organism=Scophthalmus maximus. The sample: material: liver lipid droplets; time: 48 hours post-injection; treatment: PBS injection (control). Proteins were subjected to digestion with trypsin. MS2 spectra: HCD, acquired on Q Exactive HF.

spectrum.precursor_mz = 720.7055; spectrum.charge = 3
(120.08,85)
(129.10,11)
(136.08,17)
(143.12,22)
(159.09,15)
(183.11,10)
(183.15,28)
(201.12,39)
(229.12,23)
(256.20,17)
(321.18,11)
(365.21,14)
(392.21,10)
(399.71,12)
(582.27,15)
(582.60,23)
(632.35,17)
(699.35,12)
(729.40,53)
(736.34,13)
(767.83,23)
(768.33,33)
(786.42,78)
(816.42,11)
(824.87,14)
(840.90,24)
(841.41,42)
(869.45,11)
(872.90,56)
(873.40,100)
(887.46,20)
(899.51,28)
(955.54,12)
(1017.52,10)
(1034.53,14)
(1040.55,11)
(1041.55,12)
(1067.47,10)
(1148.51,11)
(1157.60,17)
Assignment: EVVNYDDIEALLGPPPHGPK - strong, 90%
Mods: none; Elemental formula: C98H150N24O31; Intensity explained: 30%; Backbone bonds with an ion: 6 of 19; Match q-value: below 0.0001; Precursor neutral mass: 2159.095 Da; Stretches of unproven order: E1-V2, V3-A10, P15-K20
Ions assigned:
(120.08,85) "?"
(129.10,11) "y1-18"
(136.08,17) "imm(Y)"
(143.12,22) "?"
(159.09,15) "?"
(183.11,10) "?"
(183.15,28) "?"
(201.12,39) "a2"
(229.12,23) "b2"
(256.20,17) "?"
(321.18,11) "?"
(365.21,14) "y7^2+"
(392.21,10) "?"
(399.71,12) "?"
(582.27,15) "?"
(582.60,23) "?"
(632.35,17) "y6"
(699.35,12) "?"
(729.40,53) "y7"
(736.34,13) "?"
(767.83,23) "?"
(768.33,33) "?"
(786.42,78) "y8"
(816.42,11) "?"
(824.87,14) "?"
(840.90,24) "?"
(841.41,42) "?"
(869.45,11) "?"
(872.90,56) "?"
(873.40,100) "?"
(887.46,20) "?"
(899.51,28) "y9"
(955.54,12) "?"
(1017.52,10) "?"
(1034.53,14) "?"
(1040.55,11) "?"
(1041.55,12) "?"
(1067.47,10) "?"
(1148.51,11) "b10"
(1157.60,17) "?"